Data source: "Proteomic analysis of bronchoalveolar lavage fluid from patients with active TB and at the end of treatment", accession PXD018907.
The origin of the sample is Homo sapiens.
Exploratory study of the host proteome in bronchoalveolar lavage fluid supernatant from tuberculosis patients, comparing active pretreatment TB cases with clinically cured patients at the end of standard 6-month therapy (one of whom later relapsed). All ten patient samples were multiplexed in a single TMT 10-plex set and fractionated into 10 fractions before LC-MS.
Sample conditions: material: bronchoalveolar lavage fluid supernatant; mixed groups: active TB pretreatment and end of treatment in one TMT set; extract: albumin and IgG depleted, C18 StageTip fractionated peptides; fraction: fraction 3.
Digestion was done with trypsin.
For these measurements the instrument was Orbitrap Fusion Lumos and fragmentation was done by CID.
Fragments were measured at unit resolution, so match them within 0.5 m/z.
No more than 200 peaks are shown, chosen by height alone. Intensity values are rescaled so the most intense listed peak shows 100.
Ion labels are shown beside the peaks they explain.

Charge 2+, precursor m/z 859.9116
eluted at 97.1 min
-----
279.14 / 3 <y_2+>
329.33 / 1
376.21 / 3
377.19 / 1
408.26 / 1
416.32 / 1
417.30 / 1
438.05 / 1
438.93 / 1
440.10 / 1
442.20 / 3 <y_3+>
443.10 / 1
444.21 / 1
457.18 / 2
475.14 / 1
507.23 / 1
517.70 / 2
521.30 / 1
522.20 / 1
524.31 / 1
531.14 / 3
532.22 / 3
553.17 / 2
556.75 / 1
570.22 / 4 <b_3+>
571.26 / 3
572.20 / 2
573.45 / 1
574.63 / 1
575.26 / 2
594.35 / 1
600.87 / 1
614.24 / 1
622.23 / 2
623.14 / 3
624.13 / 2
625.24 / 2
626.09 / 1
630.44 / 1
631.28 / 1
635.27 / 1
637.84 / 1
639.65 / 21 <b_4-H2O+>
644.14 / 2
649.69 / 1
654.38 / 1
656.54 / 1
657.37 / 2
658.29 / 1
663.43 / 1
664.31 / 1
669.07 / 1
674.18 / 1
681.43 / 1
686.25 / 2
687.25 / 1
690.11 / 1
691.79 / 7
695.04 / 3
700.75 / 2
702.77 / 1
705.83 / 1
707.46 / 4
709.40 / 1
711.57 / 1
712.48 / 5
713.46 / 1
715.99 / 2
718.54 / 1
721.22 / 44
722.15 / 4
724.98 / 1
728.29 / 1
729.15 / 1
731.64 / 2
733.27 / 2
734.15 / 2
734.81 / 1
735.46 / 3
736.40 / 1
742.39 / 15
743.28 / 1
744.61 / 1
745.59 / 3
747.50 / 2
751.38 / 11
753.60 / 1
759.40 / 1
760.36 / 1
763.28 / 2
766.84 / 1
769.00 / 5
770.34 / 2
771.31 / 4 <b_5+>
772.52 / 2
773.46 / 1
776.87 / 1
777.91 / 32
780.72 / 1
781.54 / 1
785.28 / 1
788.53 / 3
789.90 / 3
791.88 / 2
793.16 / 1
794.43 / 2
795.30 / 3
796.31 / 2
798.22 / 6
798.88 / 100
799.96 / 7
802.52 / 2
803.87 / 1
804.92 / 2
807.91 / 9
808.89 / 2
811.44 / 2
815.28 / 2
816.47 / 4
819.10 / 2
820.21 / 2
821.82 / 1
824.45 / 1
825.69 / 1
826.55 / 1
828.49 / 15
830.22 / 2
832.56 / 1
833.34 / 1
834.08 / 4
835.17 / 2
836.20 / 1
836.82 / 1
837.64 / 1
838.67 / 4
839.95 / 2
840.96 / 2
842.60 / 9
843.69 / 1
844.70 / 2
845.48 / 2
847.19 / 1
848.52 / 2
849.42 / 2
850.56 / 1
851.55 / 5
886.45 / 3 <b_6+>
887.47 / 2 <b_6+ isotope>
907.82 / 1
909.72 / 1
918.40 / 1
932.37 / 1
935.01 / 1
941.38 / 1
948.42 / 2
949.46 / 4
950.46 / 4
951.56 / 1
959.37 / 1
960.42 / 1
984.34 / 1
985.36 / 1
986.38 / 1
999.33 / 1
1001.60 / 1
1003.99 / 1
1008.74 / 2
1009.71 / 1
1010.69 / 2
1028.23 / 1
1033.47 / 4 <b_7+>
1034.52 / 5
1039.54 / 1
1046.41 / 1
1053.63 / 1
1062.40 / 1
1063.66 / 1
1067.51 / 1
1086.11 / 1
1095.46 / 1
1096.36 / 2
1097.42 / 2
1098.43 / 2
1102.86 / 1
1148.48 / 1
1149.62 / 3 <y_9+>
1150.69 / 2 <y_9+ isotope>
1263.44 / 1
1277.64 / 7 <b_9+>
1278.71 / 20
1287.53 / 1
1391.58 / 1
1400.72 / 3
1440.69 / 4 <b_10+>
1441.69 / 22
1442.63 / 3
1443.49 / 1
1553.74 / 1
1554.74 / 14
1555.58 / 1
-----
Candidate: [+229.1629]-VQLSNDFDEYIM[+15.9949]
Est. probability: 0.90
Formula: C73[13C]4H116N15[15N]O26S
Backbone bonds with an ion: 6 of 11